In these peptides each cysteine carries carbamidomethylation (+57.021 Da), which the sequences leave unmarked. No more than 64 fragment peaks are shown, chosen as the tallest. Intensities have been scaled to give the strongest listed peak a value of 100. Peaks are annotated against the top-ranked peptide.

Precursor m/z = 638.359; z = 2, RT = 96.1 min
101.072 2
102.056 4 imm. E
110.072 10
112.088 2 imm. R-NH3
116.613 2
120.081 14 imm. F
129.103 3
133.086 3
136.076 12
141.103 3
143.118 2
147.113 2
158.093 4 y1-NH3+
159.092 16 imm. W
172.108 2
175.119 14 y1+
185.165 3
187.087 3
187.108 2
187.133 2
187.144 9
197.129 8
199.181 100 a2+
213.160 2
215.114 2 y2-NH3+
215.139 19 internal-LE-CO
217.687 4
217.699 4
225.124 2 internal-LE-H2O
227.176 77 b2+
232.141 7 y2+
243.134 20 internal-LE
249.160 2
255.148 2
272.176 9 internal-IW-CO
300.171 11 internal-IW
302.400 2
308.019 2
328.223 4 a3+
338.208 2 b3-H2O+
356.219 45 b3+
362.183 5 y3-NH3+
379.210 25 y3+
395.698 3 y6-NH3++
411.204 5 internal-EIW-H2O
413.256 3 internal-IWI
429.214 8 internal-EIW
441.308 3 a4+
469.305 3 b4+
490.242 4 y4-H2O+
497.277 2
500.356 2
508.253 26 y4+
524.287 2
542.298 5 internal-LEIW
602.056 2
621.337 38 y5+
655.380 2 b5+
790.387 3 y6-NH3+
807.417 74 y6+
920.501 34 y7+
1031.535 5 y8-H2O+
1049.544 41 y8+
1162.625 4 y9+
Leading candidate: LLEIWIEFGR (0.99)
PTMs: none | Molecular formula: C62H94N14O15 | Calculated mass: 1274.7023 Da | Backbone bonds with an ion: 9 of 9 | Protein match: Dystonin (DST, Q03001) | Location: 337-346 | Residues the ladder does not order: none

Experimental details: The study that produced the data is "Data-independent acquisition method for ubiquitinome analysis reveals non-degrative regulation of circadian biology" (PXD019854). The analysed material came from Homo sapiens. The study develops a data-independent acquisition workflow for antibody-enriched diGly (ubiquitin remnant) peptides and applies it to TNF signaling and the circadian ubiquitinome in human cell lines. The sample: strain: U2OS; material: cells; treatment: MG132 (proteasome inhibitor); dose: 10 µM; time: 4 h; medium: DMEM with 10% fetal bovine serum; extract: diGly (K-ε-GG) antibody enrichment; fraction: pool P2. Protease used: trypsin. The peptide ions were fragmented by HCD; the mass spectrometer was Q Exactive.